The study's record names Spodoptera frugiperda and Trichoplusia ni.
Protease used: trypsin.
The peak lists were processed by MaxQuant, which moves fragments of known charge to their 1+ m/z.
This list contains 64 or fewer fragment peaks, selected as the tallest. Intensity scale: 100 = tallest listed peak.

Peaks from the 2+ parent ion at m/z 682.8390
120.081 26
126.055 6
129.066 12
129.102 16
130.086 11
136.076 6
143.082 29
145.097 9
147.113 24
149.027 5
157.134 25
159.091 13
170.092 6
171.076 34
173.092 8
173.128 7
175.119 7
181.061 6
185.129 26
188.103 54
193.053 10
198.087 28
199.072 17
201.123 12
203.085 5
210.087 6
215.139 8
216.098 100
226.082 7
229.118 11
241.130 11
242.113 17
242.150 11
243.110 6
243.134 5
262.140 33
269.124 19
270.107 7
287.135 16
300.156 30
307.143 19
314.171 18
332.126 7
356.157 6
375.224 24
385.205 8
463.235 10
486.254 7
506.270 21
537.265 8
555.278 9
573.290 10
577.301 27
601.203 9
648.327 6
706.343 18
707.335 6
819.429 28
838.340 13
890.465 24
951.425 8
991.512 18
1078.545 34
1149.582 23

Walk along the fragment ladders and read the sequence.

Precursor neutral mass is 1363.663 Da (m/z 682.8390, charge state 2+).

y series, C-terminal residue first, counted from water plus a proton (19.018):
y1 147.113: +128.095 = K
y2 262.140: +115.027 = D
y3 375.224: +113.084 = L/I
y5 577.301: +202.077 = maybe A + M, or D + S, or T + T; order not shown
y6 706.343: +129.042 = E
y7 819.429: +113.086 = L/I
y8 890.465: +71.036 = A
y9 991.512: +101.047 = T
y10 1078.545: +87.033 = S
y11 1149.582: +71.037 = A
Last y ion to whole peptide (MH+): 215.09 = maybe N + T, or Q + S; order not shown

The b series is read from the N-terminus and starts from a proton (1.007):
b2 216.098: +215.091 = maybe N + T, or Q + S; order not shown
b3 287.135: +71.037 = A

So far the sequence reads (215.091 Da)ASTALE(202.077 Da)LDK, with masses in place of the unread parts. L stands for leucine or isoleucine, which have the same mass.

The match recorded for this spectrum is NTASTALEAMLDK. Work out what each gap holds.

215.091 = NT (calculated 215.091)
202.077 = AM (calculated 202.078)
Total: 1363.665 Da calculated, 1363.663 Da from the precursor.

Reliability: 0.99
Fragment assignments:
  216.098 b2
  188.103 a2
  1078.545 y10
  262.140 y2
  819.429 y7
  198.087 b2-H2O
  577.301 y5
  185.129 int AL
  157.134 int AL-CO
  375.224 y3
  147.113 y1
  890.465 y8
  1149.582 y11
  269.124 b3-H2O
  991.512 y9
  706.343 y6
  314.171 int ALE
  199.072 b2-NH3
  129.102 y1-H2O
  287.135 b3
  201.123 int LD-CO
  130.086 y1-NH3
  229.118 int LD
  145.097 int TA-CO
  215.139 int LE-CO
  173.092 int TA
  332.126 int EAM
  270.107 b3-NH3
  356.157 b4-H2O
  243.134 int LE
  203.085 int AM